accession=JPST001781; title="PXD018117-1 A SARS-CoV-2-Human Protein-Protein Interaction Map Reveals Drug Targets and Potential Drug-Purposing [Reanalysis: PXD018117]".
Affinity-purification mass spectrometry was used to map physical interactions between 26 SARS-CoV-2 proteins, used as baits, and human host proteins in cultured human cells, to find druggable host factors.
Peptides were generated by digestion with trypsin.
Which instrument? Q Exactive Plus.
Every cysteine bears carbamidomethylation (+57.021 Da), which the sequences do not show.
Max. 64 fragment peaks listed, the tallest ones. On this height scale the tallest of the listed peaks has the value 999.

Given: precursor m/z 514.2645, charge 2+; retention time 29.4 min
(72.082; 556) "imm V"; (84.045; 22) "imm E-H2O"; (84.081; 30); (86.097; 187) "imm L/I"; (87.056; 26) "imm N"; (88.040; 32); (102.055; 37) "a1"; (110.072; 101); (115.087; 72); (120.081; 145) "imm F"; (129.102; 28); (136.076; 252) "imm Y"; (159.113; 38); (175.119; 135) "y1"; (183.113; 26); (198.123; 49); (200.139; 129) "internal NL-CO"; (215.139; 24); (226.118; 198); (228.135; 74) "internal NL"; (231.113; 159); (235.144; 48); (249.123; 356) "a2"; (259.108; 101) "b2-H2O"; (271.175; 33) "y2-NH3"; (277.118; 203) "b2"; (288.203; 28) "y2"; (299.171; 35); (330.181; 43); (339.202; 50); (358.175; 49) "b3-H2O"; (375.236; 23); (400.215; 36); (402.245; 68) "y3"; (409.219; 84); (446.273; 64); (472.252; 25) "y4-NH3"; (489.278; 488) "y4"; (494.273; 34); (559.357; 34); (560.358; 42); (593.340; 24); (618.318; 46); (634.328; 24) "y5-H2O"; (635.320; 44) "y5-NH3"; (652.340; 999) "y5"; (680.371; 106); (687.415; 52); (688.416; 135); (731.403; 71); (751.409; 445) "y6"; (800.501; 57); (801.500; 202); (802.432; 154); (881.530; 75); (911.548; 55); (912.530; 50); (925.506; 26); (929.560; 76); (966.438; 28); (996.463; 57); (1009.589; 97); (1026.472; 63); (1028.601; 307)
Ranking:
  EFVYSNLR: 99%
Formula: C47H70N12O14
Calculated mass: 1026.5134 Da
Precursor error: +1.0 ppm
Bond coverage: 6 of 7
Neutral mass: 1026.514 Da
Residues the ladder does not order: E1-F2